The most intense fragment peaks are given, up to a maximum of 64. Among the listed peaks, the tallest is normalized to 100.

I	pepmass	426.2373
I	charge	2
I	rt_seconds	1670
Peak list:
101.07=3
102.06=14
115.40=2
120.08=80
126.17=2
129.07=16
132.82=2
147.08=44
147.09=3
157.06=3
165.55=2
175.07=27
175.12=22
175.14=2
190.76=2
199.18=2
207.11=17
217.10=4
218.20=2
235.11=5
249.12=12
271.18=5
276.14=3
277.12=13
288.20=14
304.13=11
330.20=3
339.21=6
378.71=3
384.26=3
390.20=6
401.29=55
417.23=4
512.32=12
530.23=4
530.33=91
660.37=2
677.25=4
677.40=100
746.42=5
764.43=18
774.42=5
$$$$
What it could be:
1) SSFELIR - 99%
Monoisotopic mass: 850.4549 Da
Bonds covered: 6 of 6
Protein match: UDP-glucose 6-dehydrogenase (C3Y92_12650, A0A4P6I2H5)
Order taken from the database: none
Matched peaks:
- 102.06: imm E
- 120.08: imm F
- 147.08: a(2)+
- 157.06: b(2)-H2O+
- 175.07: b(2)+
- 175.12: y(1)+
- 207.11: int. SF-CO
- 217.10: int. SF-H2O
- 235.11: int. SF
- 249.12: int. FE-CO
- 271.18: y(2)-NH3+
- 277.12: int. FE
- 288.20: y(2)+
- 304.13: b(3)-H2O+
- 330.20: y(5)-H2O++
- 339.21: y(5)++
- 384.26: y(3)-NH3+
- 390.20: int. FEL
- 401.29: y(3)+
- 417.23: parent-H2O++
- 512.32: y(4)-H2O+
- 530.33: y(4)+
- 660.37: y(5)-NH3+
- 677.40: y(5)+
- 746.42: y(6)-H2O+
- 764.43: y(6)+

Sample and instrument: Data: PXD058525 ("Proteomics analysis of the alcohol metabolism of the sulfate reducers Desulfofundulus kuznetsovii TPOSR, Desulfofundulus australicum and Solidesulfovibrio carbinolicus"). Sample details: material: cells; genotype: wild type; treatment: electron donor: ethanol; dose: 20 mM; medium: sulfate basal medium with cobalt and vitamin B12; time: mid-exponential phase. The protease here was trypsin. How were the spectra acquired? On Orbitrap Exploris 480, using HCD.